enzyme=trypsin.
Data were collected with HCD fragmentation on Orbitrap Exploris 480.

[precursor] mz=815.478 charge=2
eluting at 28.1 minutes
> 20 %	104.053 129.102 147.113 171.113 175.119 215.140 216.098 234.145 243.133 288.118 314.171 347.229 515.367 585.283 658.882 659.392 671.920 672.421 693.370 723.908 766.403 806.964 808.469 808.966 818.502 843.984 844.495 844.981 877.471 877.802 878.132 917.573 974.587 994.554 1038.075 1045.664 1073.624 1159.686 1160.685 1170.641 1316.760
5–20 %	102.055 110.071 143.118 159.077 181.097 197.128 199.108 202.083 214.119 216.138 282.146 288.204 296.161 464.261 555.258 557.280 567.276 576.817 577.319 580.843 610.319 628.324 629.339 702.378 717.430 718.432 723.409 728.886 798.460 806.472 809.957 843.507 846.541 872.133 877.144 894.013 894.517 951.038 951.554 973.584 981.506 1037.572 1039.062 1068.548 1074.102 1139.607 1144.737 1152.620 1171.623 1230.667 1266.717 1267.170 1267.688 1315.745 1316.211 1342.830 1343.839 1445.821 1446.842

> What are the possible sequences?
TGEPTVKVSGLTILSK, probability 99%

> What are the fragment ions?
102.055 is imm. E, 129.102 is y(1)-H2O, 147.113 is y(1), 159.077 is b(2), 234.145 is y(2), 288.118 is b(3), 347.229 is y(3), 567.276 is b(6)-H2O, 576.817 is b(12)-H2O 2+, 577.319 is b(12)-H2O 2+ iso1, 585.283 is b(6), 671.920 is y(13) 2+, 672.421 is y(13) 2+ iso1, 806.472 is prec-H2O 2+, 806.964 is prec-NH3 2+, 818.502 is y(8), 917.573 is y(9), 1045.664 is y(10), 1144.737 is y(11), 1152.620 is b(12)-H2O, 1170.641 is b(12), 1342.830 is y(13), 1343.839 is y(13) iso1
Probably mixed in: EIAVNTPPSAMASSNVAGLEGVSVQKSDKIVR, 4+, precursor 814.43. Ions: 175.119 is y(1), 243.133 is b(2), 314.171 is b(3), 515.367 is y(4), 717.430 is y(6), 973.584 is y(8), 1159.686 is y(10)